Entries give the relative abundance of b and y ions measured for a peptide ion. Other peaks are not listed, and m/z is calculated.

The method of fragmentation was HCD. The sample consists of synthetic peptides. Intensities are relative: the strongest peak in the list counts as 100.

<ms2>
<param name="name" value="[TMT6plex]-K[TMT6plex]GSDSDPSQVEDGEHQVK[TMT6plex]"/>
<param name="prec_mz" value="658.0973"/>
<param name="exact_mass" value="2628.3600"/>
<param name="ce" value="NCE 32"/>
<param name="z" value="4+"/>
<peak_mz>370.734 376.276 423.758 463.766 475.344 521.280 524.787 603.403 676.329 680.859 719.015 791.407 794.915 852.428 945.460</peak_mz>
<I>44.4 33.3 33.3 44.4 44.4 22.2 100.0 44.4 33.3 22.2 33.3 33.3 11.1 33.3 22.2</I>
<ann>"y4²⁺" "y1" "b4²⁺" "y6²⁺" "y2" "y7²⁺" "b6²⁺" "y3" "b15³⁺" "b9²⁺" "b16³⁺" "y12²⁺" "b11²⁺" "b12²⁺" "b14²⁺"</ann>
</ms2>

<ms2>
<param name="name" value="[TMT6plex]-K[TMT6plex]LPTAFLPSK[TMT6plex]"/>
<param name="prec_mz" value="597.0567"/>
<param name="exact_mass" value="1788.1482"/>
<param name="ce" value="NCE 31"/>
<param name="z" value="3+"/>
<peak_mz>280.684 294.218 337.226 350.760 376.276 399.286 449.810 463.308 485.328 558.863 560.361 587.428 615.405 673.445 700.512 707.447 820.513 891.550 969.650 992.598 1089.651 1116.718 1229.802</peak_mz>
<I>24.0 4.0 3.0 14.0 6.0 1.0 12.0 9.0 28.0 77.0 100.0 3.0 93.0 12.0 4.0 1.0 7.0 4.0 3.0 1.0 6.0 6.0 8.0</I>
<ann>"y3²⁺" "b1²⁺" "y4²⁺" "b2²⁺" "y1" "b3²⁺" "b4²⁺" "y2" "b5²⁺" "b6²⁺" "y3" "b1" "b7²⁺" "y4" "b2" "b9²⁺" "y5" "y6" "b5" "y7" "y8" "b6" "b7"</ann>
</ms2>

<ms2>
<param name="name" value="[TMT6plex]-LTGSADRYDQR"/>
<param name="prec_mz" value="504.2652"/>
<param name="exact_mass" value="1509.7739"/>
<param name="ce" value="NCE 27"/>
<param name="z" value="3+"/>
<peak_mz>175.119 303.178 369.188 465.764 581.268 584.771 588.355 604.809 668.838 774.419</peak_mz>
<I>2.0 53.0 6.0 2.0 1.0 1.0 1.0 100.0 3.0 3.0</I>
<ann>"y1" "y2" "y5²⁺" "b7²⁺" "y4" "y10²⁺" "b4" "b9²⁺" "b10²⁺" "b6"</ann>
</ms2>

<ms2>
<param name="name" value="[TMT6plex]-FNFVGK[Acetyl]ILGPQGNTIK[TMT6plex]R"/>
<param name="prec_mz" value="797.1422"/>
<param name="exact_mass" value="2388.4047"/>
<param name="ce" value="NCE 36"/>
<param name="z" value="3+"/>
<peak_mz>175.119 377.239 430.779 482.776 491.282 571.846 600.357 638.350 656.899 713.441 737.418 794.440 798.493 827.004 876.538 917.573 950.073 964.545 1007.094 1045.632 1077.629 1108.154 1142.684 1190.714 1199.706 1247.735 1312.790 1653.001</peak_mz>
<I>33.0 34.0 10.0 23.0 32.0 57.0 80.0 43.0 47.0 20.0 51.0 30.0 12.0 45.0 23.0 17.0 11.0 100.0 18.0 12.0 40.0 22.0 48.0 22.0 73.0 15.0 40.0 13.0</I>
<ann>"y1" "b1" "y5²⁺" "b6²⁺" "b2" "y8²⁺" "y9²⁺" "b3" "y10²⁺" "y11²⁺" "b4" "b5" "y12²⁺" "y13²⁺" "y14²⁺" "y6" "y15²⁺" "b6" "y16²⁺" "y7" "b7" "b16²⁺" "y8" "b8" "y9" "b9" "y10" "y13"</ann>
</ms2>

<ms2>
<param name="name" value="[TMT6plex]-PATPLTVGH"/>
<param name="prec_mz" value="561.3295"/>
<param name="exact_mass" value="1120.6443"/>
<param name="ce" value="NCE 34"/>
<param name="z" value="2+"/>
<peak_mz>156.077 213.098 312.167 398.260 413.214 499.308 623.351 709.445 810.492 909.561 966.582</peak_mz>
<I>100.0 95.0 17.0 11.0 8.0 64.0 6.0 34.0 55.0 24.0 49.0</I>
<ann>"y1" "y2" "y3" "b2" "y4" "b3" "y6" "b5" "b6" "b7" "b8"</ann>
</ms2>